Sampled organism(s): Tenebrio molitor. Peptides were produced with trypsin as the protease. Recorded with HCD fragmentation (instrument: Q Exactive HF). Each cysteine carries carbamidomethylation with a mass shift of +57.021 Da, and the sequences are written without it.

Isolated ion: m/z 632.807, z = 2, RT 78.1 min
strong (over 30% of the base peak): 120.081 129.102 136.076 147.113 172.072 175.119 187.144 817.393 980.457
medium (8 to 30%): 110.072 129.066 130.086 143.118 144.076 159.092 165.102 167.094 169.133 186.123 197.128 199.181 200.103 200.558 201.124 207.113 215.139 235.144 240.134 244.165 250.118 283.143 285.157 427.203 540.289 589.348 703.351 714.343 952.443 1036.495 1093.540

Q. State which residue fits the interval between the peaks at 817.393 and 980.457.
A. The spacing of 163.064 matches tyrosine (Y), whose residue mass is 163.063.

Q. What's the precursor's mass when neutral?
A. Neutral mass: 1263.599 Da; formula: (m/z − 1.00728) × 2.

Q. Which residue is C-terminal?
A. It is arginine (R).

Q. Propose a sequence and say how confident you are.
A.
1. [Carbamyl]-QIYNYIHDR	probable

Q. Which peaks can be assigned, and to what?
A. [(175.119, "y1"), (427.203, "y3"), (540.289, "y4"), (703.351, "y5"), (817.393, "y6"), (980.457, "y7"), (1093.540, "y8"), (172.072, "b1"), (285.157, "b2"), (144.076, "a1"), (110.072, "Imm-H"), (136.076, "Imm-Y")]